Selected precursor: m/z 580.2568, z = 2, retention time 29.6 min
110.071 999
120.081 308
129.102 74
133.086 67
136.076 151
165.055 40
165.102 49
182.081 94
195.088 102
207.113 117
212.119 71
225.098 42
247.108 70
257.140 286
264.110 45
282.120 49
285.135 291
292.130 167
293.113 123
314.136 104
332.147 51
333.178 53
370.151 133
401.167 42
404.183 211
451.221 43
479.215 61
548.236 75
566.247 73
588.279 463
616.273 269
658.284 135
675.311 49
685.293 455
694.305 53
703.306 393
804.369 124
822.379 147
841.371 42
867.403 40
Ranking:
1) HFHGHSFQY: almost certain, 99%
Modifications: none; Chemical formula: C55H66N16O13; Monoisotopic mass: 1158.4995 Da; Explained intensity: 76%; Bond coverage: 5 of 8; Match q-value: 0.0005; Protein: Ceruloplasmin (CP, P00450); Residues: 997-1005; Organism: Homo sapiens; Measured neutral mass: 1158.499 Da; Stretches of unproven order: H1-F2, H3-G4, F7-Q8
Identified fragments:
110.071 999 immonium H
120.081 308 immonium F
129.102 74 ?
133.086 67 ?
136.076 151 immonium Y
165.055 40 ?
165.102 49 ?
182.081 94 y1
195.088 102 int. HG
207.113 117 ?
212.119 71 ?
225.098 42 int. HS
247.108 70 ?
257.140 286 a2
264.110 45 int. GHS-H2O
282.120 49 int. GHS
285.135 291 b2
292.130 167 y2-H2O
293.113 123 y2-NH3
314.136 104 ?
332.147 51 y5-H2O++
333.178 53 ?
370.151 133 ?
401.167 42 ?
404.183 211 b3-H2O
451.221 43 a4
479.215 61 b4
548.236 75 ?
566.247 73 ?
588.279 463 a5
616.273 269 b5
658.284 135 ?
675.311 49 a6
685.293 455 b6-H2O
694.305 53 ?
703.306 393 b6
804.369 124 ?
822.379 147 ?
841.371 42 ?
867.403 40 ?

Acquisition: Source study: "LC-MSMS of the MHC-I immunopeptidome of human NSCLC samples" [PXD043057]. The sample originates from Homo sapiens. Conditions of this sample: material: lung tumor tissue; clinical group: non-small cell lung carcinoma; extract: MHC class I immunoprecipitation (W6/32), eluted peptides. Prep note: protease digestion skipped. Mass spectrometer used: orbitrap.